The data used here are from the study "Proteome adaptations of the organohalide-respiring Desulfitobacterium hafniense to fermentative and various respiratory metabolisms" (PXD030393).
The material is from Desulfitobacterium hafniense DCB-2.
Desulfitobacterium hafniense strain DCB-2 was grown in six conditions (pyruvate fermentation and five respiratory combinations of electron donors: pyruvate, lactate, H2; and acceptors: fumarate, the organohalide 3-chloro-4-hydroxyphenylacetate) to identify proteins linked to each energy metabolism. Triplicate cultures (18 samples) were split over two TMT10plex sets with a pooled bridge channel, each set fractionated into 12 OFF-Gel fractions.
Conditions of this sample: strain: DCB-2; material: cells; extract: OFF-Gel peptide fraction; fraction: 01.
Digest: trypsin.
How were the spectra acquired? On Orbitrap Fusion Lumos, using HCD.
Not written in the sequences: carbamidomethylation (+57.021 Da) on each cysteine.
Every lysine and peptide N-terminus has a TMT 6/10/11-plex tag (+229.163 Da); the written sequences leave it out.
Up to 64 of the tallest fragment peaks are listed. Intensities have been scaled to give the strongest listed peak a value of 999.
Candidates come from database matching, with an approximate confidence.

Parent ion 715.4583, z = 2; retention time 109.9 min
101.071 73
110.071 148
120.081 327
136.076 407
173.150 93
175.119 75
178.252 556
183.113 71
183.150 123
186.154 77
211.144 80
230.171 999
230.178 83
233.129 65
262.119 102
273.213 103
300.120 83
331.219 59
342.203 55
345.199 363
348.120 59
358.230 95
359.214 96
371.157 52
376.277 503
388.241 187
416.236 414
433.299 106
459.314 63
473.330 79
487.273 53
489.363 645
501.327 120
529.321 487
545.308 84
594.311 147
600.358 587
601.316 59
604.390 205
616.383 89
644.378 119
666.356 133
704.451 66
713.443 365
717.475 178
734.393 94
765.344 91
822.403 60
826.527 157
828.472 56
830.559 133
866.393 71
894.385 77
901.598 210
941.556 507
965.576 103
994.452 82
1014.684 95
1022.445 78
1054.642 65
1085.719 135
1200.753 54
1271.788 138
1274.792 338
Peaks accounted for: 376.28 (y1 +K) | 489.36 (y2 +L) | 604.39 (y3 +D) | 717.48 (y4 +I) | 830.56 (y5 +L) | 901.60 (y6 +A) | 1014.68 (y7 +L) | 1085.72 (y8 +A) | 345.20 (b1 +D) | 416.24 (b2 +A) | 529.32 (b3 +L) | 600.36 (b4 +A) | 713.44 (b5 +L) | 826.53 (b6 +I) | 941.56 (b7 +D) | 1054.64 (b8 +L) | 388.24 (a2) | 501.33 (a3) | 342.20 (int. LID) | 230.17 (tag ion)
Suggested sequence: DALALIDLK 0.99
Molecular formula: C60[13C]8H118N12[15N]2O18 | Calculated mass: 1428.8958 Da | Mass error: +4.4 ppm | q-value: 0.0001 | Protein match: Uncharacterized protein (Dhaf_4420, B8FVM3) | Order not fixed by the main ion series: none